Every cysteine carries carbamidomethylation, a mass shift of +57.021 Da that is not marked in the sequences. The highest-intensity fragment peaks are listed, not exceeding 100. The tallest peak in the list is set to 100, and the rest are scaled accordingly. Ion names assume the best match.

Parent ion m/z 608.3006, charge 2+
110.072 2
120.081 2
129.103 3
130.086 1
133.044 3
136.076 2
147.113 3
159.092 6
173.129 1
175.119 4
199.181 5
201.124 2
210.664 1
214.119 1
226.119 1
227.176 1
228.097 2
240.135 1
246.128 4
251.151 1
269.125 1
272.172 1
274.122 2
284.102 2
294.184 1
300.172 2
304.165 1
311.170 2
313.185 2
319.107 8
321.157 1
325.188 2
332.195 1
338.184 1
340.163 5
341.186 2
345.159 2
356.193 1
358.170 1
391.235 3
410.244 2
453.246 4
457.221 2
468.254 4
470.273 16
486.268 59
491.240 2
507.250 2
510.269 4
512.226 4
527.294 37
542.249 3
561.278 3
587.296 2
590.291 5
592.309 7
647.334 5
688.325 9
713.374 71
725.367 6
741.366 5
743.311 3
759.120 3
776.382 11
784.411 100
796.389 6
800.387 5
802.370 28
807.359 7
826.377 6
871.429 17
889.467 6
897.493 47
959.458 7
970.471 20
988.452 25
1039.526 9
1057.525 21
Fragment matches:
  175.119 y1 +R
  470.273 y4 +PPT
  527.294 y5 +G
  713.374 y6 +W
  784.411 y7 +A
  897.493 y8 +I
  1057.525 y9 +C
  319.107 b3 +SAC
  356.193 y3-NH3
  453.246 y4-NH3
  510.269 y5-NH3
  246.128 internal-CI-CO
  274.122 internal-CI
  345.159 internal-ACI
  133.044 immonium C(cam)
  159.092 immonium W
Best candidate: SACIAWGPPTR
Estimated probability: 99%
Mods: only the fixed ones
Formula: C53H82N16O15S
Theoretical neutral mass: 1214.5866 Da
Mass error: +0.0 ppm
Explained intensity: 50%
From protein: WD domain, G-beta repeat-containing protein (BN1205_095510, A0A125YVF2)
Location: 9-19
Observed mass: 1214.587 Da
Order not shown by the fragments: S1-A2, P8-T10

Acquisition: The study's record names Homo sapiens and Toxoplasma gondii RH. Sample details: strain: RH AP2XII-1 mAID / AP2XI-2 mAID; material: infected human foreskin fibroblast cells; genotype: AP2XII-1 and AP2XI-2 conditional double knockdown (auxin-inducible degron); treatment: indole-3-acetic acid (AP2 depletion); time: 48 h; medium: DMEM with 10% fetal bovine serum. Protease: trypsin. The instrument used was Q Exactive HF.